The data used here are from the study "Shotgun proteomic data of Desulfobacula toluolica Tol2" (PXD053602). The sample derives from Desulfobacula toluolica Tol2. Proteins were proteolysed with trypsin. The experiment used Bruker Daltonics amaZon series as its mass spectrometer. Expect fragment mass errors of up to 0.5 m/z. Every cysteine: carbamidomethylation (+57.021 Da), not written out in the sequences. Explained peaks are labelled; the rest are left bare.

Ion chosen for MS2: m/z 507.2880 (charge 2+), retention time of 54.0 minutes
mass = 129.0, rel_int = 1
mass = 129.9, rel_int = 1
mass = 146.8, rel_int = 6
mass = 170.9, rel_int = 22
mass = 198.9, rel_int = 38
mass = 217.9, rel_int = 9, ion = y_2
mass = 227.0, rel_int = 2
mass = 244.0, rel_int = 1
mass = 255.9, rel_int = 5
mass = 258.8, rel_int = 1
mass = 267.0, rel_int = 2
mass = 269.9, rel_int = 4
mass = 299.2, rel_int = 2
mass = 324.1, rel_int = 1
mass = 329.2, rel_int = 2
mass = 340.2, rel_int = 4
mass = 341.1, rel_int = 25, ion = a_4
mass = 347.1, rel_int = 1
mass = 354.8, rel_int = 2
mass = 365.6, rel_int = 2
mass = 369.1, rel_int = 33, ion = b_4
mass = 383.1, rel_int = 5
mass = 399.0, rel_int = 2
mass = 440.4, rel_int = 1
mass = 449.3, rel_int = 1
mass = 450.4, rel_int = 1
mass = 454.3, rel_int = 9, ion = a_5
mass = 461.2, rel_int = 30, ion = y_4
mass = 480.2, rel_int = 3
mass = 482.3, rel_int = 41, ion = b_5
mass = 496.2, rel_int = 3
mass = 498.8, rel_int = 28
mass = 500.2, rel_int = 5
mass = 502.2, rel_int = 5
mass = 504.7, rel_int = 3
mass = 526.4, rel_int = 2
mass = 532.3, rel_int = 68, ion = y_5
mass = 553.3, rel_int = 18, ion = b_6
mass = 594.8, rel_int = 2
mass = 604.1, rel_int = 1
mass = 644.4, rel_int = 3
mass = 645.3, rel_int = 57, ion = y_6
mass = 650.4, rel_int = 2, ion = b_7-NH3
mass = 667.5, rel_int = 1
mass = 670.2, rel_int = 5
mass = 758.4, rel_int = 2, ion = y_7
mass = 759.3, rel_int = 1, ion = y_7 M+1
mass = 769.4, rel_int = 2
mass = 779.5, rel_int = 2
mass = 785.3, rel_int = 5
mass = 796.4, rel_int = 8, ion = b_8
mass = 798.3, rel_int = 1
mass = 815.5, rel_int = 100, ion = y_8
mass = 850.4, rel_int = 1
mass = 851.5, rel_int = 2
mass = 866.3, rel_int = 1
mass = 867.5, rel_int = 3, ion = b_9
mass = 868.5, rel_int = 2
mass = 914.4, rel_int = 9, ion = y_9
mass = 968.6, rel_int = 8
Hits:
* VVGLLANEAK, probability 99%
Modifications: none; Precursor mass error: -29.8 ppm; Share of listed intensity explained: 68%; Protein: Electron transfer flavoprotein subunit beta (bamO, K0N366); Residues: 249-258; Organism: Desulfobacula toluolica; Observed mass: 1012.561 Da